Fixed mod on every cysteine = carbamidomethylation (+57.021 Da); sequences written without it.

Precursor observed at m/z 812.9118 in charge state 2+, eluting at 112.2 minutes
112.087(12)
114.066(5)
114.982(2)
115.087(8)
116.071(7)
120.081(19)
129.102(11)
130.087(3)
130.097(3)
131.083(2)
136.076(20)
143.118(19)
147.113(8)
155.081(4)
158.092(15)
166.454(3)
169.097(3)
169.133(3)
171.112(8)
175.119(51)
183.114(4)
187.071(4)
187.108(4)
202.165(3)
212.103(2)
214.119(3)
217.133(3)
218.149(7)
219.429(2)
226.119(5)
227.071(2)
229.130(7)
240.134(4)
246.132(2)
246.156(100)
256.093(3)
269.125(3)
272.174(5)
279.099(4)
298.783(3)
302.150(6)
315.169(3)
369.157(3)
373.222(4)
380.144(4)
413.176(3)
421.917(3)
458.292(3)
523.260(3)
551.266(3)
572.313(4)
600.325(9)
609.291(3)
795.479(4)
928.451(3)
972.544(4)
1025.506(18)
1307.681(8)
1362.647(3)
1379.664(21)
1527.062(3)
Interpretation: GLGSERPFGVTYDAR
Estimated confidence: 80%
Other candidates: -
Labelled peaks: 246.16 is y2; 175.12 is y1; 1379.66 is b13; 136.08 is Y immonium; 120.08 is F immonium; 143.12 is a2; 1025.51 is y9; 158.09 is y1-NH3; 112.09 is R-NH3 immonium; 171.11 is b2; 229.13 is y2-NH3; 302.15 is internal PFG; 187.07 is internal DA; 380.14 is internal TYD; 279.10 is internal YD; 928.45 is y8; 1362.65 is b13-NH3; 315.17 is b4

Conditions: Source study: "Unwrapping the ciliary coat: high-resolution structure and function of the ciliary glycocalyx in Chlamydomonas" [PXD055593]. Origin (species): Chlamydomonas reinhardtii. Sample details: strain: M32; genotype: wild type; material: isolated cilia. Digestion: trypsin. Acquired on Q Exactive HF with HCD.